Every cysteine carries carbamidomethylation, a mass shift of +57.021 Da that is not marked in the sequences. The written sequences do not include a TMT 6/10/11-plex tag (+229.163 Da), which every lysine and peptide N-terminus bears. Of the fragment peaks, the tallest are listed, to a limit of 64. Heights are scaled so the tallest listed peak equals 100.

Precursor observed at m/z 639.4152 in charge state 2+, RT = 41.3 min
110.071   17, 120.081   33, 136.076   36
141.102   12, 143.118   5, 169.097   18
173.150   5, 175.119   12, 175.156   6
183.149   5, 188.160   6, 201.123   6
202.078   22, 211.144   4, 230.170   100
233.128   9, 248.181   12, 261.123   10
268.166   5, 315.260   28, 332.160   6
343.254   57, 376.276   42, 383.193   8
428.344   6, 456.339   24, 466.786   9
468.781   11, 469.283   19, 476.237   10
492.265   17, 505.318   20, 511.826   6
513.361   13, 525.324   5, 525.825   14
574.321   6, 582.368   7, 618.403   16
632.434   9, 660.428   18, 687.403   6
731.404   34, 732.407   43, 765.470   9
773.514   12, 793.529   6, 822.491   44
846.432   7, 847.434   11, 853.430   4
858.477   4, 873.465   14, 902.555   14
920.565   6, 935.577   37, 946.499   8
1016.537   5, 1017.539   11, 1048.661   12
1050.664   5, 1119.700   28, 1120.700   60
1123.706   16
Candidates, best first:
1. LIGFLEK	80%
Measured neutral mass: 1276.816 Da
Annotated peaks: 120.081 immonium F, 230.170 whole tag, 315.260 a1, 343.254 b1, 376.276 y1, 428.344 a2, 456.339 b2, 505.318 y2, 513.361 b3, 618.403 y3, 632.434 a4, 660.428 b4, 765.470 y4, 773.514 b5, 822.491 y5, 902.555 b6, 935.577 y6

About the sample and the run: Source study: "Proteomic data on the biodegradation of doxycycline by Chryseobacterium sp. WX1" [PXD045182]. Sampled organism(s): Chryseobacterium sp. P567. Experimental condition: strain: WX1; material: cells; time: 24 h; medium: doxycycline degradation medium. The proteins underwent trypsin digestion. Spectra from Orbitrap Exploris 480, fragmentation method HCD.